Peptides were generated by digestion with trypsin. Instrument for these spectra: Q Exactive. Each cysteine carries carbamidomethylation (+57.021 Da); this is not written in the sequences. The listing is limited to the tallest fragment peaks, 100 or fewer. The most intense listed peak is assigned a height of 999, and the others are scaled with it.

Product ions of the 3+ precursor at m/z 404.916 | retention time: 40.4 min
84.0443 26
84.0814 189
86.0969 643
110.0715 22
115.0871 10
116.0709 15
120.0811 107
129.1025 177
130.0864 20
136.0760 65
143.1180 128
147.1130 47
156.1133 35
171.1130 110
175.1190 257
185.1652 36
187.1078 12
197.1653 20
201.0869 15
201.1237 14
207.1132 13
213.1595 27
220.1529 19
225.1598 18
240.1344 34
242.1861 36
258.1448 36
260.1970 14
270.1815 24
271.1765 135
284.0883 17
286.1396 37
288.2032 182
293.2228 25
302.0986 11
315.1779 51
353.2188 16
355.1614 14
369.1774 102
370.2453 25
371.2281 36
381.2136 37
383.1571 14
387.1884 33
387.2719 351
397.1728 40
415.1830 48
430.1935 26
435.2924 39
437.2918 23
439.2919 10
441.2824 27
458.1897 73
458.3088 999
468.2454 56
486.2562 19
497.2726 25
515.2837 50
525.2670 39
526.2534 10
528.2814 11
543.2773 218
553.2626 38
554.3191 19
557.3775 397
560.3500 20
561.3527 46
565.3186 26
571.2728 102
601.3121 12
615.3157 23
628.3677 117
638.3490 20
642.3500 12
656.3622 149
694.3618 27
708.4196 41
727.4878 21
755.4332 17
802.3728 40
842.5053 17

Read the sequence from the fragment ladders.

Precursor neutral mass is 1211.726 Da (m/z 404.916, charge state 3+).

In the y series, reading runs from the C-terminus and begins at water plus a proton (19.018):
y1 175.1190: +156.1012 = R
y2 288.2032: +113.0842 = L/I
y3 387.2719: +99.0687 = V
y4 458.3088: +71.0369 = A
y5 557.3775: +99.0687 = V
y7 727.4878: +170.1103 = a gap that could be A + V, or G + L/I
y8 842.5053: +115.0175 = tentatively D
Remainder from the last y ion to MH+: 370.23 = residues not identified by this step

The b ions, taken from the N-terminus, build up from a proton (1.007):
b2 242.1861: +241.1788 = a gap that could be K + L/I
b3 371.2281: +129.0420 = E
b4 486.2562: +115.0281 = tentatively D
b5 543.2773: +57.0211 = G
b6 656.3622: +113.0849 = L/I
b7 755.4332: +99.0710 = V

Reading, N- to C-terminus: [241.1788]E[115.0281]GLVAVLR (unresolved stretches are given as masses). Any L could be I.

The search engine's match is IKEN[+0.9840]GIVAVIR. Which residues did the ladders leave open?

Gap 241.1788 -> IK (241.179)
Gap 115.0281 -> N[+0.9840] (115.027)
Total: 1211.724 Da calculated, 1211.726 Da from the precursor.

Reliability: 98%
Peak annotations: E-18 immonium 84.0443 | K-17 immonium 84.0814 | L/I immonium 86.0969 | int GI-28 143.1180 | int GI 171.1130 | y_1 175.1190 | int IV-28 185.1652 | int IV 213.1595 | b_2-17 225.1598 | int KE-18 240.1344 | b_2 242.1861 | int KE 258.1448 | int GIV 270.1815 | y_2-17 271.1765 | int EN[+0.9840]G-18 284.0883 | int N[+0.9840]GI 286.1396 | y_2 288.2032 | int EN[+0.9840]G 302.0986 | b_3-18 353.2188 | y_3-17 370.2453 | b_3 371.2281 | y_3 387.2719 | int EN[+0.9840]GI 415.1830 | int KEN[+0.9840]G 430.1935 | y_4-17 441.2824 | y_4 458.3088 | b_4-18 468.2454 | b_4 486.2562 | a_5 515.2837 | b_5-18 525.2670 | b_5-17 526.2534 | b_5 543.2773 | y_5 557.3775 | a_6 628.3677 | b_6-18 638.3490 | b_6 656.3622 | y_7 727.4878 | b_7 755.4332 | y_8 842.5053